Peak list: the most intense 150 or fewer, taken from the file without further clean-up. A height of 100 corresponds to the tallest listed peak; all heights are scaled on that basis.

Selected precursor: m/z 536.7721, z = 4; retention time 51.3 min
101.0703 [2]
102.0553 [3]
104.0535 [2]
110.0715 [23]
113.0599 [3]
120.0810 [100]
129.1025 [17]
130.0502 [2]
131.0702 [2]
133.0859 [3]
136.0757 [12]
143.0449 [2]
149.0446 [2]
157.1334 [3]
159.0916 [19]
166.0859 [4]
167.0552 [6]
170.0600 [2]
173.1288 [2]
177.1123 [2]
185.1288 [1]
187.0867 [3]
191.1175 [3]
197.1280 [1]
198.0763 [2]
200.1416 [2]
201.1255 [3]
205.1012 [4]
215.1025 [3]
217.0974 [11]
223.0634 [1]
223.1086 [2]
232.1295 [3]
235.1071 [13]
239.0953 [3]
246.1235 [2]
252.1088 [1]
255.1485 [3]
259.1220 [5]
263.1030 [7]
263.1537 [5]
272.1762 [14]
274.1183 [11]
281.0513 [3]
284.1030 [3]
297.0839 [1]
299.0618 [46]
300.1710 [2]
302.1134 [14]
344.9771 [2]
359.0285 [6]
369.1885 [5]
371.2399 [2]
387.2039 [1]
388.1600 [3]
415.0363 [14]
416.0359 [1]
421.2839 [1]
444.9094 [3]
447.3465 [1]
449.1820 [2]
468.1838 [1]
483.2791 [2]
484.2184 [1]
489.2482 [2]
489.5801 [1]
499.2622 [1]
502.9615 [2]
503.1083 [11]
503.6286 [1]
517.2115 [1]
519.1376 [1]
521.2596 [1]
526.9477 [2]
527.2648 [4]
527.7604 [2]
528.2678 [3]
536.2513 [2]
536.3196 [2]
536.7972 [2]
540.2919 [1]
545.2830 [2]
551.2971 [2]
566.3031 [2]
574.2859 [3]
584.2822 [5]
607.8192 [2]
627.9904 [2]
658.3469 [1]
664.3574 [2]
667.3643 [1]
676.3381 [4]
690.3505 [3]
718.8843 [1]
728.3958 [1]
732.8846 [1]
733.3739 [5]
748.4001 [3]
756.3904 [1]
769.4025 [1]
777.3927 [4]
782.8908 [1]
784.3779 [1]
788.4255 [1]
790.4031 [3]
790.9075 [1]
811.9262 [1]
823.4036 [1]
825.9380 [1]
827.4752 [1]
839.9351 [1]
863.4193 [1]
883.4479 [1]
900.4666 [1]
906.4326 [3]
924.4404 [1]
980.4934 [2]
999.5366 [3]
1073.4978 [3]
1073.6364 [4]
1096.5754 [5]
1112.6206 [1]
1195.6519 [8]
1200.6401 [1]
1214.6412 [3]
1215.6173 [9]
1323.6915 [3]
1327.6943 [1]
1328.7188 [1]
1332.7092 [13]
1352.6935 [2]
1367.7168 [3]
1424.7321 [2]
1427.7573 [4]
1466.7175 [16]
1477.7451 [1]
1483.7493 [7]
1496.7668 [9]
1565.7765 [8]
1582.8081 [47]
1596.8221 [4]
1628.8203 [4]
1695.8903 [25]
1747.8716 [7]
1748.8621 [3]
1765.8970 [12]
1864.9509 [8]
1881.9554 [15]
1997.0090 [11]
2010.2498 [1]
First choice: FDWISYHVGRSLVSQHNV
Chance of being right: 99%
Lower-ranked matches: none
Modifications: none; Formula: C98H142N28O27; Calculated monoisotopic mass: 2143.0599 Da; Mass error: -0.3 ppm; Explained intensity: 52%; Cleavages seen: 13 of 17; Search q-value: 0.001; Protein match: Complement factor I (Cfi, Q61129); Residues: 586-603; Measured neutral mass: 2143.059 Da; Residues the ladder does not order: G9-R10, S11-V13, S14-Q15
Labelled peaks: [(232.13, "y2"), (369.19, "y3"), (584.28, "y5"), (883.45, "y8"), (1096.58, "y10"), (1195.65, "y11"), (1332.71, "y12"), (444.91, "y12(3+)"), (748.40, "y13(2+)"), (499.26, "y13(3+)"), (1582.81, "y14"), (1695.89, "y15"), (1881.96, "y16"), (627.99, "y16(3+)"), (1997.01, "y17"), (263.10, "b2"), (449.18, "b3"), (676.34, "b17(3+)"), (215.10, "y2-17"), (540.29, "y10-17(2+)"), (658.35, "y12-17(2+)"), (1477.75, "y13-18"), (1565.78, "y14-17"), (782.89, "y14-18(2+)"), (839.94, "y15-17(2+)"), (1864.95, "y16-17"), (235.11, "a2"), (173.13, "int IS-28"), (201.13, "int IS"), (252.11, "int HN"), (272.18, "int WI-28"), (274.12, "int DW-28"), (300.17, "int WI"), (302.11, "int DW"), (387.20, "int WIS"), (388.16, "int SYH"), (101.07, "imm. Q"), (110.07, "imm. H"), (120.08, "imm. F"), (136.08, "imm. Y"), (159.09, "imm. W")]

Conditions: This sample is of Mus musculus origin. The sample: extract: 80% acetonitrile supernatant, HLB solid phase extraction, reduced and alkylated peptides. The peptides were not produced by a protease digestion step. Instrument for these spectra: Q Exactive.